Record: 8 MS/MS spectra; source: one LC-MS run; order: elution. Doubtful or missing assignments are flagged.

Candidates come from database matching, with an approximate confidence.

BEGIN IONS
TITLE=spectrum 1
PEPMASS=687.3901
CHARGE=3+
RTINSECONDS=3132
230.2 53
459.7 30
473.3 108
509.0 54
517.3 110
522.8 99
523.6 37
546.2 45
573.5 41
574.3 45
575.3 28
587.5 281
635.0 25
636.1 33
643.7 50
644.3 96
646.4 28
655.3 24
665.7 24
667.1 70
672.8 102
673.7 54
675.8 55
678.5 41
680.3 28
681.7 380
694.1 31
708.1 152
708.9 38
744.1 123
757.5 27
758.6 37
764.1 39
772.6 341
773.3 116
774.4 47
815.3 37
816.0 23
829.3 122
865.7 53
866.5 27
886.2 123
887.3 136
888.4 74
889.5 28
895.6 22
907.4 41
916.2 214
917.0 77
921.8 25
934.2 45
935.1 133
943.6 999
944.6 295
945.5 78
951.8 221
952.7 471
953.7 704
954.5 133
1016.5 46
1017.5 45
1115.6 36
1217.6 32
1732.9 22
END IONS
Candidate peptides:
1) (+229.16)-TNE(+14.02)K(+229.16)VELQELNDR (high)
Molecular formula: C82[13C]8H152N22[15N]2O30 | Calculated mass: 2059.1315 Da
Explained peaks: b12++ = 943.6, prec-H2O+++ = 681.7, b9++ = 772.6, b6++ = 587.5, b8++ = 708.1, y7 = 887.3, b11++ = 886.2, b10++ = 829.3, y4 = 517.3, b4++ = 473.3, b5++ = 522.8, b7++ = 644.3, y7 iso1 = 888.4, y8++ = 509.0, y12++ = 865.7, y8 = 1016.5, y9 = 1115.6, y5 = 646.4, b7-H2O++ = 635.0

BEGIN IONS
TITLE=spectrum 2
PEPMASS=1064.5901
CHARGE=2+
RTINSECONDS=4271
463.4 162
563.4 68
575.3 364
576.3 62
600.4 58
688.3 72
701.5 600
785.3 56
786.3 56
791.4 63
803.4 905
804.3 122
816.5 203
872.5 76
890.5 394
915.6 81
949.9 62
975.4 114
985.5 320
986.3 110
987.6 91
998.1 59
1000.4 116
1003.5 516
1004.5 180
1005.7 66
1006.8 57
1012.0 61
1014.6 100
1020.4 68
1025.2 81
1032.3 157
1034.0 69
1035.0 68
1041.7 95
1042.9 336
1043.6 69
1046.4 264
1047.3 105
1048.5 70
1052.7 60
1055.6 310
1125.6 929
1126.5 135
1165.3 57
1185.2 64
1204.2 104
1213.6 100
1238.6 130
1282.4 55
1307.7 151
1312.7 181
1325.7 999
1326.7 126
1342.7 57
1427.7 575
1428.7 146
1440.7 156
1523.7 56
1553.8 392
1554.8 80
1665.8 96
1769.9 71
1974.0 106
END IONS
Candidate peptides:
1) (+229.16)-ETN(+0.98)LDSLPLVDTHSK(+229.16) (very high)
Molecular formula: C87[13C]8H156N20[15N]2O32 | Calculated mass: 2127.1465 Da | From protein: Vimentin (VIM, P08670)
Explained peaks: y10 = 1325.7, y8 = 1125.6, b5 = 803.4, y4 = 701.5, b11 = 1427.7, b7 = 1003.5, b6 = 890.5, y12 = 1553.8, b3 = 575.3, b7-H2O = 985.5, prec-H2O++ = 1055.6, y5 = 816.5, b10 = 1312.7, b7 iso1 = 1004.5, y2 = 463.4, y11 = 1440.7, y10-H2O = 1307.7, b11 iso1 = 1428.7, y8 iso1 = 1126.5, y9 = 1238.6, y10 iso1 = 1326.7, b5 iso1 = 804.3, a7 = 975.4, b7-H2O iso1 = 986.3, b9 = 1213.6, b13 = 1665.8, y6 = 915.6, y12 iso1 = 1554.8, b6-H2O = 872.5, b4 = 688.3, y14 = 1769.9, y8++ = 563.4, b3 iso1 = 576.3, y3 = 600.4, b5-NH3 = 786.3, b5-H2O = 785.3

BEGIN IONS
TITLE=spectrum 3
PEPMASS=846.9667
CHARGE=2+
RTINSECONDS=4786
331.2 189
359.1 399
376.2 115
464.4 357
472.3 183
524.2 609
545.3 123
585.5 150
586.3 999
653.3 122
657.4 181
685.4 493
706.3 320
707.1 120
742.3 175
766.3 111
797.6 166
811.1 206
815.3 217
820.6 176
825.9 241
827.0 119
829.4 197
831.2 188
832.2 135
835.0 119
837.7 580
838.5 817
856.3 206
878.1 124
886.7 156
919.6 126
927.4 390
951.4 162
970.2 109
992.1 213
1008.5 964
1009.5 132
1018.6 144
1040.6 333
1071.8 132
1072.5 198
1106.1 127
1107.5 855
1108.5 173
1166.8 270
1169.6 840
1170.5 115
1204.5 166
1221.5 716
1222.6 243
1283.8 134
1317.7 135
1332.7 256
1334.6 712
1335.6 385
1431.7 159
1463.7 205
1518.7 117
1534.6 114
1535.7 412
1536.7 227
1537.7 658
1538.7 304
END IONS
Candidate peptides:
1) (+229.16)-Q(+0.98)INVGNALEYVSR (very high)
Molecular formula: C71[13C]4H122N19[15N]O24 | Calculated mass: 1691.9045 Da | From protein: Collagen alpha-3(VI) chain (COL6A3, P12111)
Explained peaks: b3 = 586.3, y9 = 1008.5, y10 = 1107.5, b9 = 1169.6, y11 = 1221.5, y12 = 1334.6, y4 = 524.2, prec-H2O++ = 837.7, b4 = 685.4, b1 = 359.1, b7 = 927.4, y12 iso1 = 1335.6, b8 = 1040.6, b10 = 1332.7, y11 iso1 = 1222.6, b6 = 856.3, a1 = 331.2, b2 = 472.3, a4 = 657.4, b5 = 742.3, y10 iso1 = 1108.5, y8 = 951.4, b11 = 1431.7, y12-NH3 = 1317.7, y9 iso1 = 1009.5, y5 = 653.3, b12 = 1518.7, b9 iso1 = 1170.5, y6 = 766.3

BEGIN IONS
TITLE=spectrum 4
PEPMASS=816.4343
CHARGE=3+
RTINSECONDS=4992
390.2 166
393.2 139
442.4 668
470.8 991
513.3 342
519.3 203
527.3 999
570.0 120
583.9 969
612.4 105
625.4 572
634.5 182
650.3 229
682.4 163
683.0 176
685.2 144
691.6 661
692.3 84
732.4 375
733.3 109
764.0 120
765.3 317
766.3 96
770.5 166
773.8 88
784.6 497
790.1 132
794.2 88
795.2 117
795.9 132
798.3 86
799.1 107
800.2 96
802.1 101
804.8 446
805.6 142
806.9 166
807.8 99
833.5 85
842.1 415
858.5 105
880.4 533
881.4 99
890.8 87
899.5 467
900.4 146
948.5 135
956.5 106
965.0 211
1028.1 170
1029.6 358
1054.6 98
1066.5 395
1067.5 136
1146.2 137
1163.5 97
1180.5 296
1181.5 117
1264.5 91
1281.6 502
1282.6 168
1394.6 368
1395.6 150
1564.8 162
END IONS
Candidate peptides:
1) (+229.16)-YPIE(+14.02)HGIITNWDDME(+14.02)K(+229.16) (very low)
Explained peaks: b7++ = 527.3, b6++ = 470.8, b8++ = 583.9, b5++ = 442.4, b10++ = 691.6, b9-H2O++ = 625.4, y5 = 880.4, y8 = 1281.6, b11++ = 784.6, b13++ = 899.5, b12++ = 842.1, y6 = 1066.5, y9 = 1394.6, y4 = 765.3, y7 = 1180.5, y3 = 650.3, b14++ = 965.0, y2 = 519.3, b9++ = 634.5, y15++ = 1028.1, y8 iso1 = 1282.6, b10-H2O++ = 682.4, y11 = 1564.8, y9 iso1 = 1395.6, b1 = 393.2, y6 iso1 = 1067.5, y7 iso1 = 1181.5, y5 iso1 = 881.4, y7-NH3 = 1163.5, y4 iso1 = 766.3, y8-NH3 = 1264.5, y11-H2O++ = 773.8

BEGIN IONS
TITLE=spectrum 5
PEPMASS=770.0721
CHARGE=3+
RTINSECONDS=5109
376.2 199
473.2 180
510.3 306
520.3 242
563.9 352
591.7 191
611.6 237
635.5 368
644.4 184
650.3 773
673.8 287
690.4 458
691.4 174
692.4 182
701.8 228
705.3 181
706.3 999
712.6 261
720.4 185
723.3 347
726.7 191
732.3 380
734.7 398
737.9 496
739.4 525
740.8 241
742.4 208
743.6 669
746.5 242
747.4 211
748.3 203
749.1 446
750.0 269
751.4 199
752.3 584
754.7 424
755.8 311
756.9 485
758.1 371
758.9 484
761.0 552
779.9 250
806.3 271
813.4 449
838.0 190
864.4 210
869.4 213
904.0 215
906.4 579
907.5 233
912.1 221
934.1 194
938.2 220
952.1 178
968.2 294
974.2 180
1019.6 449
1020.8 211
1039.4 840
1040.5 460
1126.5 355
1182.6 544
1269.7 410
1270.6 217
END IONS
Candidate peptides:
1) (+229.16)-SLFLTDLYSPEYPGPSHR (high)
Molecular formula: C104[13C]4H159N24[15N]O31 | Calculated mass: 2307.1738 Da | From protein: Septin-7 (SEPTIN7, Q16181)
Explained peaks: y9 = 1039.4, y6 = 650.3, b6 = 906.4, b8 = 1182.6, b11-H2O++ = 739.4, y9 iso1 = 1040.5, b4 = 690.4, b7 = 1019.6, y7 = 813.4, b9 = 1269.7, b9++ = 635.5, y10 = 1126.5, y10++ = 563.9, y9++ = 520.3, b6 iso1 = 907.5, y12++ = 701.8, b9 iso1 = 1270.6, b13-H2O++ = 869.4, y10+++ = 376.2, b4 iso1 = 691.4

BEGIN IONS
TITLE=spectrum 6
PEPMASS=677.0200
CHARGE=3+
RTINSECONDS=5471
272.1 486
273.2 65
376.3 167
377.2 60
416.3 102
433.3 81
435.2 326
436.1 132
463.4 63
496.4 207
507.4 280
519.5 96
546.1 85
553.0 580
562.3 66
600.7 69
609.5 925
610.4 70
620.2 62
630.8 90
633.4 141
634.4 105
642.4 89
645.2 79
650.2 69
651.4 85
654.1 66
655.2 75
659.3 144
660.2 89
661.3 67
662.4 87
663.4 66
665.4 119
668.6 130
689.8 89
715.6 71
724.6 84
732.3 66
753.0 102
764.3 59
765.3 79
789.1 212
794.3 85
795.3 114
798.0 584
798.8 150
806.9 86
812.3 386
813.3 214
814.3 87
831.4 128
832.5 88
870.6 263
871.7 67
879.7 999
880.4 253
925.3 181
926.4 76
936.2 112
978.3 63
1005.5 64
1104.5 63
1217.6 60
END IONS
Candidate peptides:
1) (+229.16)-SGTASVVC(+57.02)LLN(+0.98)N(+0.98)FYPR (high)
Molecular formula: C87[13C]4H142N21[15N]O28S | Calculated mass: 2028.0189 Da
Explained peaks: b14++ = 879.7, b10++ = 609.5, b13++ = 798.0, b9++ = 553.0, y2 = 272.1, y6 = 812.3, y3 = 435.2, y6 iso1 = 813.3, b8++ = 496.4, y7 = 925.3, b5 = 633.4, y3 iso1 = 436.1, b7 = 831.4, y6-NH3 = 795.3, b7++ = 416.3, b7 iso1 = 832.5, b4 = 546.1, y6-H2O = 794.3, b12++ = 724.6, y7 iso1 = 926.4, b6 = 732.3, y7++ = 463.4, b9 = 1104.5, b10 = 1217.6

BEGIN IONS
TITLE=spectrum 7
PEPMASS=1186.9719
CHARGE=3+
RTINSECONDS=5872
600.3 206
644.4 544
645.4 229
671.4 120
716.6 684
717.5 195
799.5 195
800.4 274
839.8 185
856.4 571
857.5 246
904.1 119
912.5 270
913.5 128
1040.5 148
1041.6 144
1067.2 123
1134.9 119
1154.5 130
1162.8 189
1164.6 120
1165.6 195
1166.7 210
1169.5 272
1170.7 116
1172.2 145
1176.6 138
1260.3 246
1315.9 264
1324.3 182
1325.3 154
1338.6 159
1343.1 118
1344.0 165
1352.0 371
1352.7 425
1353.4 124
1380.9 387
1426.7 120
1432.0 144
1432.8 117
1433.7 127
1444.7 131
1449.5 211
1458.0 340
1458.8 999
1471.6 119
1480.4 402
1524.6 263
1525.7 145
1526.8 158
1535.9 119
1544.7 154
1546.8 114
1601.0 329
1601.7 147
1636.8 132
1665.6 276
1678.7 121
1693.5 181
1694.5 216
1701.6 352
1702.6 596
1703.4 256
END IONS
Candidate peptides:
1) (+229.16)-ELQAQLQEQQ(+0.98)VQVEMDMSK(+229.16)PDLTAALR (low)
2) (+229.16)-ELQAQLQEQ(+0.98)QVQVEMDMSK(+229.16)PDLTAALR (very low)
3) (+229.16)-ELQAQLQ(+0.98)EQQVQVEMDMSK(+229.16)PDLTAALR (very low)
4) (+229.16)-ELQAQLQEQQVQVEMDMSK(+229.16)PDLTAALR at M+1 (very low)
From protein: Desmin (DES, P17661)
Explained peaks under the best match: y11++ = 716.6, y8 = 856.4, y6 = 644.4, b19++ = 1352.7, y24++ = 1480.4, y22++ = 1380.9, b21++ = 1458.0, y26++ or b24++ = 1601.0, b8 = 1169.5, b6 = 912.5, y8 iso1 = 857.5, y20++ = 1260.3, y6 iso1 = 645.4, b3 = 600.3, b5 = 799.5, y13++ = 839.8, y21++ = 1324.3, y25++ = 1544.7, b7 = 1040.5, y11 = 1432.0, b12-NH3 or b25++ = 1636.8, y23++ = 1444.7, b6 iso1 = 913.5, y17++ = 1067.2, b4 = 671.4, b10 = 1426.7, b18-H2O++ = 1164.6, y14++ = 904.1, b19-H2O++ = 1343.1, b8 iso1 = 1170.7, y12 = 1546.8

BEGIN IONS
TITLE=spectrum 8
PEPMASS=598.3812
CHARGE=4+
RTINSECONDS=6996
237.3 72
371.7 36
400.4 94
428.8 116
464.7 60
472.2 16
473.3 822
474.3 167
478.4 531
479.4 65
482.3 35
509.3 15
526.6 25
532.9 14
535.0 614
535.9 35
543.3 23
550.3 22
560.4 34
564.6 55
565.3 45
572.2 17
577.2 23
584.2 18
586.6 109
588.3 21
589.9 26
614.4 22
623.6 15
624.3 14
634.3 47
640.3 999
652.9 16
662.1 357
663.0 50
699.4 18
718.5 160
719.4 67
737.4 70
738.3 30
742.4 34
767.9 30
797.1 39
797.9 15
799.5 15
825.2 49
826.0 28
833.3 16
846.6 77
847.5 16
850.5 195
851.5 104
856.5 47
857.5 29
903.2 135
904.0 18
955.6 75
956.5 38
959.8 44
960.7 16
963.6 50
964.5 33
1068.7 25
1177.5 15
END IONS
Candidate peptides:
1) (+229.16)-VTIAQGGVLPNIQ(+0.98)AVLLPK(+229.16) (moderate)
2) (+229.16)-VTIAQGGVLPN(+0.98)IQAVLLPK(+229.16) (very low)
The peaks do not settle the modification site.
Explained peaks under the best match: b11++ = 640.3, y2 = 473.3, b9++ = 535.0, b8++ = 478.4, y10++ = 662.1, y2 iso1 = 474.3, y11++ = 718.5, b16++ = 903.2, b7++ = 428.8, y3 = 586.6, b15++ = 846.6, b8 = 955.6, y2++ = 237.3, y14++ = 825.2, b7 = 856.5, b17++ = 959.8, b8 iso1 = 956.5, b5 = 742.4, b7 iso1 = 857.5, b9 = 1068.7, b3 = 543.3, b4 = 614.4

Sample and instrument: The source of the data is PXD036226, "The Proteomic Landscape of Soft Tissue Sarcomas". Source species: Homo sapiens. Conditions of this sample: material: formalin-fixed paraffin-embedded tumour tissue; clinical group: soft tissue sarcoma; mixed: 10 sarcoma patient samples plus pooled reference; fraction: high-pH fraction 05. Peptides were generated by digestion with trypsin. The measurements used Orbitrap Fusion Lumos as the mass spectrometer and CID for fragmentation. Fragment masses are of low resolution, good to about 0.5 m/z.